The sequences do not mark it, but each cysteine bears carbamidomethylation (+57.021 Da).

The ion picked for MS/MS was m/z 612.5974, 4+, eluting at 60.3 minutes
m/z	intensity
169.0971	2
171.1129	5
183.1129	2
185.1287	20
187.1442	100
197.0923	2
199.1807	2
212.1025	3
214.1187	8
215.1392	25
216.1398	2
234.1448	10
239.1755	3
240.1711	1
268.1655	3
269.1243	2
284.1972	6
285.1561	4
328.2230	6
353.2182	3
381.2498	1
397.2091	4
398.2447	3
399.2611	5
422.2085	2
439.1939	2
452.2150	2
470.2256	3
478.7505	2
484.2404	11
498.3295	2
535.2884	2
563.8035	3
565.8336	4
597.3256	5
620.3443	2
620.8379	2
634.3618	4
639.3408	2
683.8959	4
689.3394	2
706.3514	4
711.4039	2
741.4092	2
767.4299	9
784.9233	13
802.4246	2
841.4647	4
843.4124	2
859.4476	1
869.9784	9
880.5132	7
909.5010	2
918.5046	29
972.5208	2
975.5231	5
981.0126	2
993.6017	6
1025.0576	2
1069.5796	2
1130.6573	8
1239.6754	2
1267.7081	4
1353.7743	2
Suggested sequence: TILAVNPGISDVHHLLGIISYSK (prob. 99%)
Chemical formula: C112H183N29O32 | Calculated mass: 2446.3584 Da | Precursor mass error: +0.9 ppm | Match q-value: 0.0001 | Protein: Tetratricopeptide repeat protein (MXAN_2465, Q1D9I8) | Position in protein: 117-139 | Taxon: Myxococcus xanthus | Neutral mass: 2446.360 Da | Order taken from the database: T1-I2, G17-I18, S22-K23
Marked peaks: 234.1448 (y(2)); 397.2091 (y(3)); 484.2404 (y(4)); 597.3256 (y(5)); 767.4299 (y(7)); 880.5132 (y(8)); 993.6017 (y(9)); 1130.6573 (y(10)); 565.8336 (y(10) 2+); 1267.7081 (y(11)); 634.3618 (y(11) 2+); 683.8959 (y(12) 2+); 741.4092 (y(13) 2+); 784.9233 (y(14) 2+); 841.4647 (y(15) 2+); 869.9784 (y(16) 2+); 918.5046 (y(17) 2+); 975.5231 (y(18) 2+); 1025.0576 (y(19) 2+); 215.1392 (b(2)); 328.2230 (b(3)); 399.2611 (b(4)); 498.3295 (b(5)); 909.5010 (y(17)-H2O 2+); 381.2498 (b(4)-H2O); 187.1442 (a(2)); 171.1129 (internal AV); 185.1287 (internal LA); 212.1025 (internal NP); 214.1187 (internal VN); 268.1655 (internal PGI); 269.1243 (internal NPG); 284.1972 (internal LAV); 285.1561 (internal AVN); 439.1939 (internal SDVH); 470.2256 (internal PGISD); 216.1398 (b(2) 13C)

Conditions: Sample source (organism): Myxococcus xanthus DK 1622. Conditions of this sample: strain: DK1622 derivative. The peptides come from proteins digested with trypsin. MS instrument: Q Exactive.